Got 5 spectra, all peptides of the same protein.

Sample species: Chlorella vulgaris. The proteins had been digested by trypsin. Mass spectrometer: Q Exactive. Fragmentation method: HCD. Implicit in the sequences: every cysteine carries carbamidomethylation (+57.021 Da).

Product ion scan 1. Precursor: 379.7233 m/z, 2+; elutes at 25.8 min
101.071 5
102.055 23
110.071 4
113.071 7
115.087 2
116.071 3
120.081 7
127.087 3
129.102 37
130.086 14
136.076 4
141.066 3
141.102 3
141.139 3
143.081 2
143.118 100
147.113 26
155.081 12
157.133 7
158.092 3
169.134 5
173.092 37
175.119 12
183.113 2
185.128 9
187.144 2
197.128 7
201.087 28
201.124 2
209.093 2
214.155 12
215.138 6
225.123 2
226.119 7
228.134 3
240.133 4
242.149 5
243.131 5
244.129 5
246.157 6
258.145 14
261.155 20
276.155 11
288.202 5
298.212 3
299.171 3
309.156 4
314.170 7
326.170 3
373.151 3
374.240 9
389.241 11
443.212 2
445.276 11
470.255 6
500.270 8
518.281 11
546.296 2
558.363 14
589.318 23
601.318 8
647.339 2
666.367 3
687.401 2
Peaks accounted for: 129.102 is y1-H2O | 173.092 is a2 | 201.087 is b2 | 147.113 is y1 | 102.055 is Imm-E | 261.155 is y2 | 558.363 is y5 | 130.086 is y1-NH3 | 445.276 is y4 | 374.240 is y3 | 314.170 is b3 | 244.129 is y2-NH3 | 299.171 is ALN internal | 298.212 is LAL internal | 687.401 is y6
Leading candidate: AELALNK
Confidence in the match: 99%
Other contenders: -

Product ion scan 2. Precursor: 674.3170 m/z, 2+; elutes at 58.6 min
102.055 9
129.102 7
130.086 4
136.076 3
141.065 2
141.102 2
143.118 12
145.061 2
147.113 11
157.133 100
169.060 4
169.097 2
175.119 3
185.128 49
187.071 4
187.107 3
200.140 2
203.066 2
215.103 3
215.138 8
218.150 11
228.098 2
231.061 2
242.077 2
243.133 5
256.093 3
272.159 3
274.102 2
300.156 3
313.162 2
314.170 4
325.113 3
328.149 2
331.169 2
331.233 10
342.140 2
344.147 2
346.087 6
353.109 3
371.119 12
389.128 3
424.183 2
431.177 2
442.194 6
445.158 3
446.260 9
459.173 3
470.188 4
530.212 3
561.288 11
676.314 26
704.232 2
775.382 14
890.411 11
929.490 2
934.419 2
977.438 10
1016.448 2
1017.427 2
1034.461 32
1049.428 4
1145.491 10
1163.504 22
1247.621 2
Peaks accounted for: 157.133 is a2 | 185.128 is b2 | 1034.461 is y10 | 676.314 is y6 | 1163.504 is y11 | 775.382 is y7 | 218.150 is y2 | 890.411 is y8 | 561.288 is y5 | 147.113 is y1 | 331.233 is y3 | 1145.491 is y11-H2O | 977.438 is y9 | 446.260 is y4 | 102.055 is Imm-E | 215.138 is LE-CO internal | 129.102 is y1-H2O | 346.087 is DDD internal | 243.133 is LE internal | 169.060 is EG-H2O internal | 314.170 is b3 | 187.071 is EG internal | 130.086 is y1-NH3 | 445.158 is DVDD internal | 300.156 is LEG internal | 459.173 is DDDL internal | 256.093 is EGS-H2O internal | 389.128 is EGSD internal | 187.107 is DV-CO internal | 215.103 is DV internal | 145.061 is GS internal | 203.066 is SD internal | 344.147 is DDL internal | 231.061 is DD internal | 1017.427 is y10-NH3 | 274.102 is EGS internal | 200.140 is y2-H2O | 1016.448 is y10-H2O
Leading candidate: ALEGSDVDDDLAK
Confidence in the match: 99%
Other contenders: -

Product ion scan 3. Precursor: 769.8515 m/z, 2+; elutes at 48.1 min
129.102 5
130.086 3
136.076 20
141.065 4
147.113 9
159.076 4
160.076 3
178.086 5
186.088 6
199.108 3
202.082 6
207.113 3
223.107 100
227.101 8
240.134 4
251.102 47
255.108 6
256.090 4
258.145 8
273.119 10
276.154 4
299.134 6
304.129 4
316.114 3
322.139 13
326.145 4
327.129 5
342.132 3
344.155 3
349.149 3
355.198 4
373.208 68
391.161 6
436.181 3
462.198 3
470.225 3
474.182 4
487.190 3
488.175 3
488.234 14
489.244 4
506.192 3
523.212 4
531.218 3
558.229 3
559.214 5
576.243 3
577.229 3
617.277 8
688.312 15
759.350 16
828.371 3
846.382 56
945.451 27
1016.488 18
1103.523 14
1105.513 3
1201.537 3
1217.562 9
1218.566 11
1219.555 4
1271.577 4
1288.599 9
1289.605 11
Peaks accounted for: 223.107 is a2 | 373.208 is y3 | 846.382 is y8 | 251.102 is b2 | 945.451 is y9 | 136.076 is Imm-Y | 1016.488 is y10 | 759.350 is y7 | 688.312 is y6 | 488.234 is y4 | 1103.523 is y11 | 322.139 is b3 | 1289.605 is y13 M+1 | 1218.566 is y12 M+1 | 273.119 is ANS internal | 1217.562 is y12 | 147.113 is y1 | 1288.599 is y13 | 227.101 is PE internal | 258.145 is y2-H2O | 617.277 is y5 | 255.108 is ANS-H2O internal | 202.082 is NS internal | 186.088 is AN internal | 129.102 is y1-H2O | 355.198 is y3-H2O | 1271.577 is y13-NH3 | 141.065 is SA-H2O internal | 304.129 is b3-H2O | 276.154 is y2 | 159.076 is SA internal | 523.212 is b5 | 436.181 is b4 | 344.155 is ANSA internal | 199.108 is PE-CO internal | 506.192 is b5-NH3 | 342.132 is EDP internal | 577.229 is b6-NH3 | 828.371 is y8-H2O | 130.086 is y1-NH3 | 470.225 is y4-H2O | 576.243 is b6-H2O | 316.114 is AED internal | 349.149 is YAN internal
Leading candidate: SYANSAVSAAEDPEK
Confidence in the match: 99%
Other contenders: -

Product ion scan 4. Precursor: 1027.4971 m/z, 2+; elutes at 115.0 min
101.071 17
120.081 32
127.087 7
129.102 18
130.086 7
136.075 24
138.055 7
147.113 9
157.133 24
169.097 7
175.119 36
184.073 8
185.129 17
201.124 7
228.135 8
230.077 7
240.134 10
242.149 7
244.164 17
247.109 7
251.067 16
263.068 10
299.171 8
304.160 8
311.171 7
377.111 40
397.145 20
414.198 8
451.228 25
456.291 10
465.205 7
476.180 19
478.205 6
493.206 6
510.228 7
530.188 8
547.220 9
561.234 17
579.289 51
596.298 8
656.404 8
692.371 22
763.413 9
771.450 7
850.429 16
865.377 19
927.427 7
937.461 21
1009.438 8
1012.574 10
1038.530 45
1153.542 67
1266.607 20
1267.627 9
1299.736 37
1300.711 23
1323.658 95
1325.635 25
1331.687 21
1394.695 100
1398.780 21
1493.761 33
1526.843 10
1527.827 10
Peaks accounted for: 1394.695 is y14 | 1323.658 is y13 | 1153.542 is y11 | 579.289 is y5 | 1038.530 is y10 | 377.111 is NDM(ox) internal | 175.119 is y1 | 1493.761 is y15 | 120.081 is Imm-F | 451.228 is y3 | 157.133 is a2 | 692.371 is y6 | 937.461 is y9 | 1266.607 is y12 | 476.180 is NDM(ox)V internal | 185.129 is b2 | 561.234 is b5 | 850.429 is y8 | 263.068 is DM(ox) internal | 763.413 is y7 | 299.171 is b3 | 228.135 is IN internal | 304.160 is y2 | 414.198 is b4 | 247.109 is M(ox)V internal | 242.149 is AGL internal | 230.077 is ND internal
Leading candidate: AINDM(ox)VAGLDTSSALGAFER
Confidence in the match: 99%
Other contenders: -

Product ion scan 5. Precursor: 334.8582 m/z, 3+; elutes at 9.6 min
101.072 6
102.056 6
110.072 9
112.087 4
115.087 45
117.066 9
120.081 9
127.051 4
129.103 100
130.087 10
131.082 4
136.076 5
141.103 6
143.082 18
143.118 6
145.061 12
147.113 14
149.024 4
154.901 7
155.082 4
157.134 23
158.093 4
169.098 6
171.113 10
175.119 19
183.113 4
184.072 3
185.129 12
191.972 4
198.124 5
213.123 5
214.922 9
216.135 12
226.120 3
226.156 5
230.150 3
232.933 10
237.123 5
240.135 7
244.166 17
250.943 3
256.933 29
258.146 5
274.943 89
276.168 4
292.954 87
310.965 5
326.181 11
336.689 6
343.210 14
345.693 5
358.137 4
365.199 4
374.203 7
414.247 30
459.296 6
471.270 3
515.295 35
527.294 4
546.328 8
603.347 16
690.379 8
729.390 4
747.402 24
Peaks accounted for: 129.103 is y1-H2O | 115.087 is a2 | 747.402 is y8 | 143.082 is b2 | 244.166 is y2 | 603.347 is y6 | 147.113 is y1 | 130.087 is y1-NH3 | 690.379 is y7 | 546.328 is y5 | 240.135 is LGS-H2O internal | 374.203 is y8++ | 459.296 is y4 | 336.689 is y7-H2O++ | 345.693 is y7++ | 226.156 is y2-H2O | 258.146 is LGS internal | 365.199 is y8-H2O++ | 729.390 is y8-H2O | 230.150 is y4++
Leading candidate: AALGSGSSKPK
Confidence in the match: 99%
Other contenders: -

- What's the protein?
  Membrane-associated 30 kDa chloroplastic (D9Q98_001461, A0A9D4U1Y9).

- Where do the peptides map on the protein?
  SYANSAVSAAEDPEK (68-82), AELALNK (130-136), AINDMVAGLDTSSALGAFER (206-225), ALEGSDVDDDLAK (255-267), AALGSGSSKPK (270-280).

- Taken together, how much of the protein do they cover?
  Residues covered: 66; residues in the protein: 307; coverage: 21%.